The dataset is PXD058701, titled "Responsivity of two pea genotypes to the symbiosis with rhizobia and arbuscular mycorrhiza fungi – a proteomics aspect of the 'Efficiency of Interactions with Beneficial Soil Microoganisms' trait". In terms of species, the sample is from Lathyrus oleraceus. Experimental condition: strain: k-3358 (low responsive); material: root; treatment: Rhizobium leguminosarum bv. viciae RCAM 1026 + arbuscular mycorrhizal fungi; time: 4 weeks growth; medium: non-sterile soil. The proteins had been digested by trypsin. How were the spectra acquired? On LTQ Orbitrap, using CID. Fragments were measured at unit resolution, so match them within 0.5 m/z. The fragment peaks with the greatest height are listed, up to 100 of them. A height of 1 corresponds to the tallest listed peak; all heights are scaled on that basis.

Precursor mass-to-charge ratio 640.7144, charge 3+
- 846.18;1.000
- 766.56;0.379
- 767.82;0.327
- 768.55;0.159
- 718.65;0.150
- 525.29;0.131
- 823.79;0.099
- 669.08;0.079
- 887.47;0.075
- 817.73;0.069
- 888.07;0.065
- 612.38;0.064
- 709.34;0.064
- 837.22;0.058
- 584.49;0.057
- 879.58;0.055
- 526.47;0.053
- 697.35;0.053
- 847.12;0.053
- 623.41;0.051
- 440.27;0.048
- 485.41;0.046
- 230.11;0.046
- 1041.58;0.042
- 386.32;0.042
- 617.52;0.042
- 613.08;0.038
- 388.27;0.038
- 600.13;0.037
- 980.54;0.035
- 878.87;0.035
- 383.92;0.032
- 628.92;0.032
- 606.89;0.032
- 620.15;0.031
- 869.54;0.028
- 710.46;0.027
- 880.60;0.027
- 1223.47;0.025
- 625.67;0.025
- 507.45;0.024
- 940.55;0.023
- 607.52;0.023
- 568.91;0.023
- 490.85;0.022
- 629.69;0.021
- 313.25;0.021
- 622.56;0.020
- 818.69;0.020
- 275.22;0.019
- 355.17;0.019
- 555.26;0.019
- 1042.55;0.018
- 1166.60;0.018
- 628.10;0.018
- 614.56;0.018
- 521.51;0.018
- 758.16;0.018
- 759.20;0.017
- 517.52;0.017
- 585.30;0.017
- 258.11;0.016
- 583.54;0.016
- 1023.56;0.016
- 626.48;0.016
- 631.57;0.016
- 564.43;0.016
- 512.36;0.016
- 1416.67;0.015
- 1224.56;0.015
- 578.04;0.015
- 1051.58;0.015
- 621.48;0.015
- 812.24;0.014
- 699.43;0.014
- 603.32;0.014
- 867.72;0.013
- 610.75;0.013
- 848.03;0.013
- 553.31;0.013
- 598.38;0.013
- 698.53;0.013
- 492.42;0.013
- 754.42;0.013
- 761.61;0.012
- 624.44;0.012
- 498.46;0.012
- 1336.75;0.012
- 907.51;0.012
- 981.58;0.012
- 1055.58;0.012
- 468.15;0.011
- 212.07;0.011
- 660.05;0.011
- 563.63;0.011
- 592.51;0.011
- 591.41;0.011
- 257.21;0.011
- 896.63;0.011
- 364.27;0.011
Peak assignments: 388.27: y3 +IQK; 525.29: y4 +H; 766.56: y7 +GAI; 879.58: y8 +L; 980.54: y9 +T; 490.85: y9(2+); 612.38: y12(2+) +GDA; 669.08: y13(2+) +L; 718.65: y14(2+) +V; 767.82: y15(2+) +V; 817.73: y16(2+) +V; 846.18: y17(2+) +G; 230.11: b2 +TK; 386.32: b4 +GV; 485.41: b5 +V; 584.49: b6 +V; 697.35: b7 +L; 869.54: b9 +GD; 940.55: b10 +A; 1041.58: b11 +T; 823.79: b17(2+); 887.47: b18(2+) +Q; 585.30: b6 13C; 698.53: b7 13C; 880.60: y8 13C; 981.58: y9 13C; 1042.55: b11 13C
Call: TKGVVVLGDATLGAIHIQK
ID confidence: 99%
Modified residues: none
Intensity explained: 63%
Backbone bonds with an ion: 14 of 18
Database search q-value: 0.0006
Protein: Leghemoglobin-1 (KIW84_030845, A0A9D4XQT3)
Neutral mass: 1919.121 Da